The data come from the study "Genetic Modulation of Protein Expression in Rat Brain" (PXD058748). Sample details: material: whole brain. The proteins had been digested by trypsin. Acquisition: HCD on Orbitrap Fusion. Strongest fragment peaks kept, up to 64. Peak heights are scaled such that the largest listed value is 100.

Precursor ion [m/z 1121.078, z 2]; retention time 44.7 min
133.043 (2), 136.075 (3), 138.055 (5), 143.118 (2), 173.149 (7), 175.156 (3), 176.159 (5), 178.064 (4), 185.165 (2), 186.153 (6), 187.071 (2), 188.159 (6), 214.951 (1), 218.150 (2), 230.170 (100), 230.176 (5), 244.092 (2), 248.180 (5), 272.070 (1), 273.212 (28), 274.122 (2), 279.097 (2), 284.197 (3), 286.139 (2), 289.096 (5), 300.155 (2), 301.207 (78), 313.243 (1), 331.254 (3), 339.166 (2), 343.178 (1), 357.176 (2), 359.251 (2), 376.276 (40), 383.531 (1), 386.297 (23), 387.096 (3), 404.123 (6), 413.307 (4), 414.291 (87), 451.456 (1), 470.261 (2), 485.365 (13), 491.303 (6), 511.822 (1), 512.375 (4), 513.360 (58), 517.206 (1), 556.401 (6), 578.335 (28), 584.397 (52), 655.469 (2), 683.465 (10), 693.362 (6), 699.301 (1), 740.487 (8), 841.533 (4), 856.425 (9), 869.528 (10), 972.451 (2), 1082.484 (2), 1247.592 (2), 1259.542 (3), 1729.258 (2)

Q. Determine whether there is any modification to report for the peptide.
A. Yes - a TMT 6/10/11-plex tag on the N-terminus, carbamidomethylation on C9 and a TMT 6/10/11-plex tag on K16.

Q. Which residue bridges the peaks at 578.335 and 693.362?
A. Delta = 115.027; match: aspartate (D) (residue mass 115.027).

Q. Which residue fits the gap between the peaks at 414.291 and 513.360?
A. Subtraction gives 99.069, which matches the residue mass of valine (V) (99.068).

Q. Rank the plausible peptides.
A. [TMT6plex]-ALVAVGEIC[Carbamidomethyl]QDYDSDK[TMT6plex] [very high]

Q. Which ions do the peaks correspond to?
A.
| m/z | ion |
|---|---|
| 376.276 | y1 |
| 491.303 | y2 |
| 578.335 | y3 |
| 693.362 | y4 |
| 856.425 | y5 |
| 1259.542 | y8 |
| 301.207 | b1 |
| 414.291 | b2 |
| 513.360 | b3 |
| 584.397 | b4 |
| 683.465 | b5 |
| 740.487 | b6 |
| 869.528 | b7 |
| 359.251 | y1-17 |
| 1082.484 | y7-17 |
| 273.212 | a1 |
| 386.297 | a2 |
| 485.365 | a3 |
| 556.401 | a4 |
| 655.469 | a5 |
| 841.533 | a7 |
| 187.071 | internal-GE |
| 244.092 | internal-QD |
| 274.122 | internal-IC[Carbamidomethyl] |
| 279.097 | internal-DY |
| 284.197 | internal-LVA |
| 286.139 | internal-VGE |
| 289.096 | internal-C[Carbamidomethyl]Q |
| 300.155 | internal-GEI |
| 357.176 | internal-AVGE |
| 404.123 | internal-C[Carbamidomethyl]QD |
| 517.206 | internal-IC[Carbamidomethyl]QD |
| 133.043 | imm. C(cam) |
| 136.075 | imm. Y |
| 230.170 | tag ion |

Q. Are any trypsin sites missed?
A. None were missed.